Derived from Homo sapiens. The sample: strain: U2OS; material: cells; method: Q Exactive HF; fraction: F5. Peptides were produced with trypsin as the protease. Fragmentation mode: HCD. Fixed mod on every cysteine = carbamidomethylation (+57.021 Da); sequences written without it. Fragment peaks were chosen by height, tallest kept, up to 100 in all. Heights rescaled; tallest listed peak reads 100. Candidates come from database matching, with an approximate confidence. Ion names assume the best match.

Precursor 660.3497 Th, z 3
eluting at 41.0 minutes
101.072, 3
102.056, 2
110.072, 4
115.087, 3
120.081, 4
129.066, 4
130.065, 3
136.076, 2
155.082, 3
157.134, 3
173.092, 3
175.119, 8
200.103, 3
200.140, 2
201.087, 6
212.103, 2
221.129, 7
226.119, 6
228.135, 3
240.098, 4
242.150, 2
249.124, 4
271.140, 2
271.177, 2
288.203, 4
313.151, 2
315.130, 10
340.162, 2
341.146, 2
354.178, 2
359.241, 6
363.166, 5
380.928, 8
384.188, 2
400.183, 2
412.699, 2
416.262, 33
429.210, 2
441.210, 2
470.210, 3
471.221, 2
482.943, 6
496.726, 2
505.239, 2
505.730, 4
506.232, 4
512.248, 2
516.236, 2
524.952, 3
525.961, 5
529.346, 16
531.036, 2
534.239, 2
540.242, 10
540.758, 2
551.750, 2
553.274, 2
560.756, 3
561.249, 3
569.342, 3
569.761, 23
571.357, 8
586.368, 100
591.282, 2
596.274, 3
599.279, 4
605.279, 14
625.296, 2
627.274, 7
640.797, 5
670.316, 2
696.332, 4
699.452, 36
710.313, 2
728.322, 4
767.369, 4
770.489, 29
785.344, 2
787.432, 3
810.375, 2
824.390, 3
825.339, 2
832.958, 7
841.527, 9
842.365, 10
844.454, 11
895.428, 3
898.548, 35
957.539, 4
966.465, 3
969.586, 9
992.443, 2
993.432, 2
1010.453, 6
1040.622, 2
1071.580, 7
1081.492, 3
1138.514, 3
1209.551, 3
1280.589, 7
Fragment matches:
* 175.119 = y1 +R
* 288.203 = y2 +L
* 359.241 = y3 +A
* 416.262 = y4 +G
* 529.346 = y5 +L
* 586.368 = y6 +G
* 699.452 = y7 +L
* 770.489 = y8 +A
* 841.527 = y9 +A
* 898.548 = y10 +G
* 969.586 = y11 +A
* 1040.622 = y12 +A
* 569.342 = y13++ +P
* 832.958 = y19++
* 201.087 = b2 +AE
* 315.130 = b3 +N
* 540.242 = b5 +PQ
* 627.274 = b6 +S
* 728.322 = b7 +T
* 785.344 = b8 +G
* 842.365 = b9 +G
* 1010.453 = b11 +PA
* 1081.492 = b12 +A
* 1138.514 = b13 +G
* 1209.551 = b14 +A
* 1280.589 = b15 +A
* 271.177 = y2-NH3
* 710.313 = b7-H2O
* 825.339 = b9-NH3
* 992.443 = b11-H2O
* 993.432 = b11-NH3
* 173.092 = a2
* 512.248 = a5
* 599.279 = a6
* 129.066 = int AG
* 155.082 = int GP
* 200.103 = int AAG
* 212.103 = int NP
* 226.119 = int PQ
* 228.135 = int GLG
* 242.150 = int ALG
* 271.140 = int AAGA
* 313.151 = int PQS
* 340.162 = int NPQ
* 341.146 = int ENP
* 471.221 = int PQSTG
* 101.072 = immonium Q
* 102.056 = immonium E
Suggested sequence: AENPQSTGGPAAGAALGLGALR (confidence 99%)
Theoretical neutral mass: 1978.0232 Da; Share of listed intensity explained: 67%; Bond coverage: 19 of 21; Protein match: Doublesex- and mab-3-related transcription factor A1 (DMRTA1, Q5VZB9); Position in protein: 179-200; Taxon: Homo sapiens